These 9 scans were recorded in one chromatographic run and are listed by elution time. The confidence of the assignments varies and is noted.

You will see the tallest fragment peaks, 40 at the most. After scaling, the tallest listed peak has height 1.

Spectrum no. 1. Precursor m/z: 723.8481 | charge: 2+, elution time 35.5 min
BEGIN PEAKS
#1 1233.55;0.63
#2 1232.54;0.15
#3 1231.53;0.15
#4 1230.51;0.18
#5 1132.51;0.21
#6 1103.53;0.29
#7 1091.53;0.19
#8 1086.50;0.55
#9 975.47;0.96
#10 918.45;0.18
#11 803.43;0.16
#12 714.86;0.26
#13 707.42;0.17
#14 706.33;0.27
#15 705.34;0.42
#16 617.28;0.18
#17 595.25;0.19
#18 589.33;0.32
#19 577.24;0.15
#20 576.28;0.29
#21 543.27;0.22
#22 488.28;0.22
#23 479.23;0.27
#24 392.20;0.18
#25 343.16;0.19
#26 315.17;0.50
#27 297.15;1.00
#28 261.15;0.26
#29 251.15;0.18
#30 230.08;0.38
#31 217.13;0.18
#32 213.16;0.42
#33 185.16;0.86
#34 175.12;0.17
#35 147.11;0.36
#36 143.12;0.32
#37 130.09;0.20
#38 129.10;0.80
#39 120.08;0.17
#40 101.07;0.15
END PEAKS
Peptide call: GDGIQGDDVTNNIK with an M+1 precursor, 0.99
Bond coverage: 8 of 13
Source protein: DNA ligase (ligA, A0ABY0U9M1)
Residues: 133-146
Precursor neutral mass: 1445.682 Da (M+1 peak)
Fragment assignments: 101.07 -> imm Q; 129.10 -> y_1-H2O; 130.09 -> y_1-NH3; 147.11 -> y_1; 230.08 -> b_3; 315.17 -> a_4; 343.16 -> b_4; 488.28 -> y_4; 543.27 -> y_10-H2O(2+); 589.33 -> y_5; 803.43 -> y_7; 918.45 -> y_8; 975.47 -> y_9; 1086.50 -> y_10-NH3; 1103.53 -> y_10

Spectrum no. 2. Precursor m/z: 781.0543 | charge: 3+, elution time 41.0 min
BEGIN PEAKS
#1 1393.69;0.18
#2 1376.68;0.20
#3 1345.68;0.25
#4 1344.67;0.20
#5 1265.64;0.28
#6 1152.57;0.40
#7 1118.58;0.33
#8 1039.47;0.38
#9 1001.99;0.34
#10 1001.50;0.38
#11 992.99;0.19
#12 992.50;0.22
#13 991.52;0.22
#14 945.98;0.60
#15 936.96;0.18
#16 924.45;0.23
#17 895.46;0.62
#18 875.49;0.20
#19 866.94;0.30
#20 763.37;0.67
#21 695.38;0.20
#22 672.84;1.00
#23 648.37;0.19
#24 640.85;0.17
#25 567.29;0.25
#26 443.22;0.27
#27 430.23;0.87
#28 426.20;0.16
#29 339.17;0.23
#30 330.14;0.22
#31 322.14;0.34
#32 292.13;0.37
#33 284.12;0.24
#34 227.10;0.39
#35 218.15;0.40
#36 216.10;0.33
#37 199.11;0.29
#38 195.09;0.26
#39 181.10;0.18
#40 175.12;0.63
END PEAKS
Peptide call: TGYQTGPEIQILDNDKHPDAK with an M+1 precursor, 0.98
Bond coverage: 13 of 20
Source protein: 3-keto-alpha-glucoside-1,2-lyase/3-keto-2-hydroxy-glucal hydratase domain-containing protein (SAMN05192540_1351, A0A1H4LLL6)
Residues: 124-144
Precursor neutral mass: 2340.141 Da (M+1 peak)
Fragment assignments: 199.11 -> int. PE-CO; 218.15 -> y_2; 227.10 -> int. PE; 284.12 -> int. GPE; 292.13 -> int. YQ; 322.14 -> b_3; 430.23 -> y_4; 567.29 -> y_5; 695.38 -> y_6; 866.94 -> y_15(2+); 895.46 -> y_16(2+); 924.45 -> y_8; 936.96 -> y_17-H2O(2+); 945.98 -> y_17(2+); 1001.50 -> y_18-NH3(2+); 1039.47 -> y_9; 1152.57 -> y_10; 1265.64 -> y_11; 1376.68 -> y_12-NH3; 1393.69 -> y_12

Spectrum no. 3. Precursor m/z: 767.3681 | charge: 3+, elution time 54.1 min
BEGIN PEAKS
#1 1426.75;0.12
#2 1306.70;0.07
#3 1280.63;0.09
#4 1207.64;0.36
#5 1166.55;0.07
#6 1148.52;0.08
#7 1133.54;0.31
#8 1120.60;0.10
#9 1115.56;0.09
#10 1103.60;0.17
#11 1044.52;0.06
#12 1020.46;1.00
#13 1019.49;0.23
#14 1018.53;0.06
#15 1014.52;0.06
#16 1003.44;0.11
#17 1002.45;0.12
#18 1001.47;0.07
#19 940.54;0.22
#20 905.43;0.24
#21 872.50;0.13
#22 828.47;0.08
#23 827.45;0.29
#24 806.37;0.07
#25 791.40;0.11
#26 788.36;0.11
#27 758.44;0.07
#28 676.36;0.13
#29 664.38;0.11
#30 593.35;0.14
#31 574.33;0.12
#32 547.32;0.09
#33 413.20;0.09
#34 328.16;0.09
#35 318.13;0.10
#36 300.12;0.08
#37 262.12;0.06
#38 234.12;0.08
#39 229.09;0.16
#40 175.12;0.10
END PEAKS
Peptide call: EFKDGTGAVNFIN[Deamidated]NDETTGIR with an M+1 precursor, 0.75 or EFKDGTGAVNFINN[Deamidated]DETTGIR with an M+1 precursor, 0.15
Precursor neutral mass: 2299.082 Da (M+1 peak)
Fragment assignments (best match): 175.12 -> y_1; 234.12 -> int. NF-CO; 262.12 -> int. NF; 547.32 -> y_5; 676.36 -> y_6; 788.36 -> b_8-H2O; 791.40 -> y_7; 806.37 -> b_8; 905.43 -> b_9; 1001.47 -> b_10-H2O; 1002.45 -> b_10-NH3; 1003.44 -> y_9-NH3; 1019.49 -> b_10; 1020.46 -> y_9; 1133.54 -> y_10; 1148.52 -> b_11-H2O; 1166.55 -> b_11; 1280.63 -> y_11

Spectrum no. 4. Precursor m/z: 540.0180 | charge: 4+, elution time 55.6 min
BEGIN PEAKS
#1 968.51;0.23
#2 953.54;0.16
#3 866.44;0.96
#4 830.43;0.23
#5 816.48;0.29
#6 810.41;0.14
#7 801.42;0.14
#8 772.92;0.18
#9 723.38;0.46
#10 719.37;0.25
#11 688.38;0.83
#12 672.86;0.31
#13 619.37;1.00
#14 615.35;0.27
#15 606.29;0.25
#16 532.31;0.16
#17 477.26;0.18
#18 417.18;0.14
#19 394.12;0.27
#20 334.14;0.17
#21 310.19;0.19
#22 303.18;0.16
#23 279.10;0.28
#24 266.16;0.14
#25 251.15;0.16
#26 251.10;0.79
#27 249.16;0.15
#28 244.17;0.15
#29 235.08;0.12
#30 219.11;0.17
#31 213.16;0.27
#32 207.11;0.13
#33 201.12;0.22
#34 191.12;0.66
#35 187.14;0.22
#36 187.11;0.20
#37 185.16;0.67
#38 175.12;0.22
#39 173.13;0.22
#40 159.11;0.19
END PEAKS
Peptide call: AFDYDVTDYLHKPITMAR with an M+1 precursor, 0.99
Bond coverage: 11 of 17
Precursor neutral mass: 2156.043 Da (M+1 peak)
Fragment assignments: 175.12 -> y_1; 191.12 -> a_2; 219.11 -> b_2; 334.14 -> b_3; 394.12 -> int. DYD; 615.35 -> y_10(2+); 672.86 -> y_11(2+); 688.38 -> y_6; 723.38 -> y_12(2+); 772.92 -> y_13(2+); 816.48 -> y_7; 830.43 -> y_14(2+); 953.54 -> y_8

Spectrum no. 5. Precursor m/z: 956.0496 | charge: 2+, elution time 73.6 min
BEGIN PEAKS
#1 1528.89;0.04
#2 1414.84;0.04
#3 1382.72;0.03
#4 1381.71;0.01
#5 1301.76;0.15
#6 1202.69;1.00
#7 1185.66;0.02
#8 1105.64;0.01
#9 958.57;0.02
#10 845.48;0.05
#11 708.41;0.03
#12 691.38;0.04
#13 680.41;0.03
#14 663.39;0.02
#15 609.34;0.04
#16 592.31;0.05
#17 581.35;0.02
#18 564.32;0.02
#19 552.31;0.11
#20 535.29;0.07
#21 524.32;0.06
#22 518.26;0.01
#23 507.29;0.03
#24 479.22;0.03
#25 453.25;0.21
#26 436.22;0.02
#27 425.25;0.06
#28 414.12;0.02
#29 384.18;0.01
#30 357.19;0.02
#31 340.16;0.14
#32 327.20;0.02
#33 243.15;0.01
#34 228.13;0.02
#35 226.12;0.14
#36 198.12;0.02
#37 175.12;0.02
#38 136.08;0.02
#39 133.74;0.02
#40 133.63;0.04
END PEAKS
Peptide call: GVPQNLVPFITQTGIGLR with an M+1 precursor, 0.90
Bond coverage: 8 of 17
Precursor neutral mass: 1910.085 Da (M+1 peak)
Fragment assignments: 175.12 -> y_1; 198.12 -> int. PQ-CO; 226.12 -> int. PQ; 228.13 -> int. NL; 327.20 -> int. NLV; 340.16 -> int. PQN; 453.25 -> int. PQNL; 479.22 -> b_5-NH3; 552.31 -> int. PQNLV; 592.31 -> b_6-NH3; 609.34 -> b_6; 680.41 -> a_7; 691.38 -> b_7-NH3; 708.41 -> b_7; 845.48 -> y_8; 958.57 -> y_9; 1105.64 -> y_10; 1185.66 -> y_11-NH3; 1202.69 -> y_11; 1301.76 -> y_12; 1414.84 -> y_13; 1528.89 -> y_14

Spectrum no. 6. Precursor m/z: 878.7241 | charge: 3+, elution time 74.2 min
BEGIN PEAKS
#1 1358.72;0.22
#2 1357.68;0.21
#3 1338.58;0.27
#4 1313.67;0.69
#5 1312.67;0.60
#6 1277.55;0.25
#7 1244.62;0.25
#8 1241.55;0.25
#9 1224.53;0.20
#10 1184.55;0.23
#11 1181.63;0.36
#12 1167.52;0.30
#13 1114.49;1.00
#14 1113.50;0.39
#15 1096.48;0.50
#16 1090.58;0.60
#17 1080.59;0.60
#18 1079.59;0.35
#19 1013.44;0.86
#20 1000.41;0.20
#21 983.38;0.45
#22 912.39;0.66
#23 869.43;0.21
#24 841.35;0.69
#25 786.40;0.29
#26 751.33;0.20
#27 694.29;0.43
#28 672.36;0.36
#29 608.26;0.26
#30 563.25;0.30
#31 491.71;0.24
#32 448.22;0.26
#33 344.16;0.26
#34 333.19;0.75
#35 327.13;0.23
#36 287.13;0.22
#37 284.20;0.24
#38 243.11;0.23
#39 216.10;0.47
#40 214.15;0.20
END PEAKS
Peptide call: QLMDHPDYLAGNYTTAFMN[Deamidated]DWK with an M+2 precursor, 0.90
Bond coverage: 11 of 21
Precursor neutral mass: 2633.150 Da (M+2 peak)
Fragment assignments: 214.15 -> a_2; 216.10 -> y_3-NH3(2+); 243.11 -> int. AGN; 333.19 -> y_2; 448.22 -> y_3; 491.71 -> b_8-H2O(2+); 563.25 -> y_4; 608.26 -> b_5-NH3; 694.29 -> y_5; 841.35 -> y_6; 912.39 -> y_7; 983.38 -> b_8-NH3; 1013.44 -> y_8; 1096.48 -> b_9-NH3; 1113.50 -> b_9; 1114.49 -> y_9; 1167.52 -> b_10-NH3; 1184.55 -> b_10; 1224.53 -> b_11-NH3; 1277.55 -> y_10; 1338.58 -> b_12-NH3

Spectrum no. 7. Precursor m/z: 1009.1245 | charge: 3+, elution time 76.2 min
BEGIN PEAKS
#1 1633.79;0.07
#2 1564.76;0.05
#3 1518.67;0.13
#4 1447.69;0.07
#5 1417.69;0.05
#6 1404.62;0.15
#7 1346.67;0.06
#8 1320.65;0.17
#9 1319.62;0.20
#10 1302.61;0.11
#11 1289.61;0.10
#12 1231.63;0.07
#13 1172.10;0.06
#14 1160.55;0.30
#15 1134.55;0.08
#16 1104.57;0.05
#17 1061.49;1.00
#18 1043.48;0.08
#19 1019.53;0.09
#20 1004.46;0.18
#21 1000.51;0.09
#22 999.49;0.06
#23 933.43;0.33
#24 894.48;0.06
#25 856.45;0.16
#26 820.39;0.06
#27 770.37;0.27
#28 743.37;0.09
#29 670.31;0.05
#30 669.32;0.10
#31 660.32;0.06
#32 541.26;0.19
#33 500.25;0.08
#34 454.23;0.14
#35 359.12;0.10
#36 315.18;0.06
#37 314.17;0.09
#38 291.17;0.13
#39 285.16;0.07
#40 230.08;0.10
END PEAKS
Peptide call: AEIWKDIYDNAWNDEVGAYTQSYGSK with an M+2 precursor, 0.85 or AEIWKDIYDNAWN[Deamidated]DEVGAYTQSYGSK with an M+1 precursor, 0.15
Bond coverage: 19 of 25
Precursor neutral mass: 3024.352 Da (M+2 peak)
Fragment assignments (best match): 230.08 -> int. DN; 291.17 -> y_3; 314.17 -> b_3; 315.18 -> int. WK; 359.12 -> int. NDE; 454.23 -> y_4; 500.25 -> b_4; 541.26 -> y_5; 669.32 -> y_6; 743.37 -> b_6; 770.37 -> y_7; 856.45 -> b_7; 933.43 -> y_8; 1004.46 -> y_9; 1019.53 -> b_8; 1043.48 -> y_10-H2O; 1061.49 -> y_10; 1134.55 -> b_9; 1160.55 -> y_11; 1289.61 -> y_12; 1302.61 -> b_11-NH3; 1319.62 -> b_11; 1404.62 -> y_13; 1518.67 -> y_14

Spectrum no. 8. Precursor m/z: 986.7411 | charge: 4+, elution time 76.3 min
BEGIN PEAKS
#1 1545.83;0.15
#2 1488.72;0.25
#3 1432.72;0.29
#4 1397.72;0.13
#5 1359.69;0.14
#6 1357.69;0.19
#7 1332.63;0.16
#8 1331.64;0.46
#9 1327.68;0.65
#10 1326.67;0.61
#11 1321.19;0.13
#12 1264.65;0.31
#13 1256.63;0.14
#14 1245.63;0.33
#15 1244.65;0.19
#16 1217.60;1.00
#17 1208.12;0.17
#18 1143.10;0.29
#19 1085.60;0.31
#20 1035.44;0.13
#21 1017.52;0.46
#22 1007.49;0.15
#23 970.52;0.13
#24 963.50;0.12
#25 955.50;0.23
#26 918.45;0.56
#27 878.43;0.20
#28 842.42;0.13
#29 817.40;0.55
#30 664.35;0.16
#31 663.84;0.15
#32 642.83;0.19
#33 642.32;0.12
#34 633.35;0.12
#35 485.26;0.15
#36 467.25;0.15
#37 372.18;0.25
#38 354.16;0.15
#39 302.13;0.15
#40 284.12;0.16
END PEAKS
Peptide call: DVSMQAAAM[Oxidation]NPVALNEN[Deamidated]GVDQTVIDKEIEIAKDQLR with an M+1 precursor, 0.40 or anything else, 0.60
Precursor neutral mass: 3942.935 Da (M+1 peak)
Fragment assignments: 284.12 -> b_3-H2O; 302.13 -> b_3; 1035.44 -> b_10; 1085.60 -> y_19(2+); 1143.10 -> y_20(2+); 1264.65 -> y_22(2+); 1321.19 -> y_23(2+); 1397.72 -> y_25-NH3(2+)

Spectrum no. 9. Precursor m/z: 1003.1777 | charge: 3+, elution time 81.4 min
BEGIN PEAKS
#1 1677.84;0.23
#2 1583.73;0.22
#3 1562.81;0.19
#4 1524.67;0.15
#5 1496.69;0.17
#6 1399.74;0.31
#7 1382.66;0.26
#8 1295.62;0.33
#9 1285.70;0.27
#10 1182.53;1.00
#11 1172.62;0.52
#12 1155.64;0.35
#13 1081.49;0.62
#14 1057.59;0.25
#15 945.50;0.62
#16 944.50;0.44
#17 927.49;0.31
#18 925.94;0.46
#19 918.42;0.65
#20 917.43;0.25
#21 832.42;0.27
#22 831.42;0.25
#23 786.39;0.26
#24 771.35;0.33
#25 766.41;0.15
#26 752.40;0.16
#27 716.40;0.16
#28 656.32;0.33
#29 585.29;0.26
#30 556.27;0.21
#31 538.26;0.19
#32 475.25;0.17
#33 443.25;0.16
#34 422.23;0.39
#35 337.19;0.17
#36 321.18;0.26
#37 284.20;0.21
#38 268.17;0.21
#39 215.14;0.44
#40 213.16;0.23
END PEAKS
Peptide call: LVAFGATN[Deamidated]GIPLPGLSNSLTYFDAYTSSK with an M+2 precursor, 0.90
Bond coverage: 17 of 28
Precursor neutral mass: 3006.511 Da (M+2 peak)
Fragment assignments: 213.16 -> b_2; 215.14 -> int. LT; 268.17 -> int. GIP; 284.20 -> b_3; 321.18 -> y_3; 422.23 -> y_4; 556.27 -> int. PGLSNS; 585.29 -> y_5; 656.32 -> y_6; 771.35 -> y_7; 832.42 -> b_9; 917.43 -> y_17-NH3(2+); 918.42 -> y_8; 925.94 -> y_17(2+); 927.49 -> b_10-H2O; 945.50 -> b_10; 1081.49 -> y_9; 1155.64 -> b_12; 1182.53 -> y_10; 1295.62 -> y_11; 1382.66 -> y_12; 1496.69 -> y_13; 1583.73 -> y_14

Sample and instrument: The origin of the sample is Maribacter sp. MAR_2009_72. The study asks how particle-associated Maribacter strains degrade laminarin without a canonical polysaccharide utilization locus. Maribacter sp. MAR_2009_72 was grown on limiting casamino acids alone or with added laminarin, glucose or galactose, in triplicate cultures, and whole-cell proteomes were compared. Conditions of this sample: strain: MAR_2009_72 (DSM 29384); material: cells; medium: HaHa_100V with 0.3 g/L casamino acids; treatment: galactose; dose: 2 g/L; time: harvest at OD600 0.25. The peptides come from proteins digested with trypsin. Instrument: Q Exactive HF, HCD.